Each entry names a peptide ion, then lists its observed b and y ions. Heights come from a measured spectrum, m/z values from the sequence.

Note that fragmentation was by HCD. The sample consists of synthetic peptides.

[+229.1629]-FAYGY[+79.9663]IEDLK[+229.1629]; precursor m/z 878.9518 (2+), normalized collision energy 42
* [376.276, 70] "y1"
* [377.239, 100] "b1"
* [448.276, 80] "b2"
* [489.360, 86] "y2"
* [604.387, 17] "y3"
* [611.339, 23] "b3"
* [668.361, 32] "b4"
* [733.429, 11] "y4"
* [846.513, 8] "y5"
* [911.390, 15] "b5"
* [1024.474, 4] "b6"
* [1146.565, 3] "y7"
* [1153.517, 3] "b7"
* [1268.544, 7] "b8"
* [1309.628, 2] "y8"
* [1381.628, 2] "b9"

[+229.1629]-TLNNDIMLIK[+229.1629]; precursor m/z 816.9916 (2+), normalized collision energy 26
* [331.218, 29] "b1"
* [376.276, 100] "y1"
* [444.302, 25] "b2"
* [489.360, 39] "y2"
* [558.345, 18] "b3"
* [602.444, 28] "y3"
* [672.388, 10] "b4"
* [733.484, 38] "y4"
* [787.415, 83] "b5"
* [846.568, 71] "y5"
* [900.499, 28] "b6"
* [961.595, 30] "y6"
* [1031.539, 32] "b7"
* [1075.638, 15] "y7"
* [1144.623, 45] "b8"
* [1189.681, 25] "y8"
* [1257.707, 54] "b9"
* [1302.765, 18] "y9"

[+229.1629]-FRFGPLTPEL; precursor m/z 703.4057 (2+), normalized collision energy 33
* [132.102, 2] "y1"
* [261.145, 7] "y2"
* [358.197, 100] "y3"
* [377.239, 3] "b1"
* [417.745, 3] "b5^2+"
* [459.245, 13] "y4"
* [474.287, 13] "b6^2+"
* [524.811, 58] "b7^2+"
* [533.340, 4] "b2"
* [573.337, 7] "b8^2+"
* [637.858, 75] "b9^2+"
* [669.382, 1] "y6"
* [680.408, 4] "b3"
* [737.430, 4] "b4"
* [947.566, 9] "b6"
* [1048.614, 29] "b7"

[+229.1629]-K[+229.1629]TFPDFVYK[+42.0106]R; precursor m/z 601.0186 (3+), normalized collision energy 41
* [175.119, 39] "y1"
* [294.218, 15] "b1^2+"
* [344.742, 33] "b2^2+"
* [418.276, 22] "b3^2+"
* [508.288, 12] "y3"
* [524.316, 100] "b5^2+"
* [587.428, 7] "b1"
* [597.850, 32] "b6^2+"
* [607.356, 9] "y4"
* [647.384, 11] "b7^2+"
* [688.476, 5] "b2"
* [728.916, 2] "b8^2+"
* [754.425, 46] "y5"
* [813.968, 2] "b9^2+"
* [835.544, 3] "b3"
* [869.452, 11] "y6"
* [966.504, 30] "y7"
* [1047.624, 5] "b5"
* [1113.573, 6] "y8"
* [1194.692, 2] "b6"
* [1214.620, 6] "y9"
* [1293.761, 1] "b7"

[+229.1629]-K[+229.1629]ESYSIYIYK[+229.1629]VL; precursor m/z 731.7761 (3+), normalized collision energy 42
* [132.102, 2] "y1"
* [231.170, 11] "y2"
* [294.218, 7] "b1^2+"
* [358.739, 22] "b2^2+"
* [402.255, 32] "b3^2+"
* [483.787, 36] "b4^2+"
* [527.303, 100] "b5^2+"
* [583.845, 44] "b6^2+"
* [587.428, 12] "b1"
* [588.428, 24] "y3"
* [665.376, 25] "b7^2+"
* [716.471, 7] "b2"
* [721.918, 5] "b8^2+"
* [751.492, 30] "y4"
* [803.503, 5] "b3"
* [864.576, 9] "y5"
* [966.566, 6] "b4"
* [1027.639, 7] "y6"
* [1053.598, 14] "b5"
* [1140.723, 1] "y7"
* [1166.682, 7] "b6"
* [1329.745, 5] "b7"
* [1442.830, 2] "b8"